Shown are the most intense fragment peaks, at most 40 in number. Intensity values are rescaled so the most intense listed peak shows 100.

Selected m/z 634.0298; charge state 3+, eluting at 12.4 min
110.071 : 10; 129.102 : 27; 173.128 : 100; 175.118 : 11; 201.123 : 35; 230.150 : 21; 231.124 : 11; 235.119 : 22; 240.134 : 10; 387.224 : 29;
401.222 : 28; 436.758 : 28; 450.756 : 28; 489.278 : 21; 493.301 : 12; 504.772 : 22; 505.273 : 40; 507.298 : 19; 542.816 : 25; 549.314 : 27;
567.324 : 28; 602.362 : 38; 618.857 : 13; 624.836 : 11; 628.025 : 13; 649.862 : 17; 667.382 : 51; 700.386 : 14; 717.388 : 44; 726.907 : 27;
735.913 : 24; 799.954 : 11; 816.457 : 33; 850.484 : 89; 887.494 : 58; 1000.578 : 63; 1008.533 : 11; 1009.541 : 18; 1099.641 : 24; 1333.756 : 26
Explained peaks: 175.118 = y1, 489.278 = y4, 602.362 = y5, 717.388 = y6, 816.457 = y7, 887.494 = y8, 1000.578 = y9, 1099.641 = y10, 618.857 = y11++, 1333.756 = y12, 667.382 = y12++, 735.913 = y13++, 799.954 = y14++, 850.484 = y15++, 201.123 = b2, 567.324 = b5, 401.222 = b7++, 450.756 = b8++, 507.298 = b9++, 542.816 = b10++, 649.862 = b12++, 726.907 = y13-H2O++, 549.314 = b5-H2O, 173.128 = a2, 628.025 = prec-H2O+++, 230.150 = internal TK, 235.119 = internal HP, 110.071 = imm. H
Proposed peptides:
#1 TVTKHPHVLAVDLGKER: 99%
PTMs: none | Chemical formula: C84H142N26O24 | Theoretical neutral mass: 1899.0690 Da | Explained intensity: 80% | Bonds covered: 13 of 16 | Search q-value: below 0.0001 | From protein: beta-galactosidase (Amuc_0824, B2UQC2) | Residues: 1161-1177 | Taxon: Akkermansia muciniphila | Stretches of unproven order: T1-V2, G14-E16

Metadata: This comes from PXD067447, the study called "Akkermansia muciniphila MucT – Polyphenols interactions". The biological material was derived from Akkermansia muciniphila ATCC BAA-835. Sample conditions: strain: MucT (ATCC BAA-835); material: cells; medium: basal medium; treatment: vehicle control; time: 21 h. Peptides were produced with trypsin as the protease. The fragmentation method was HCD, and the measurements were made on Orbitrap Exploris 480.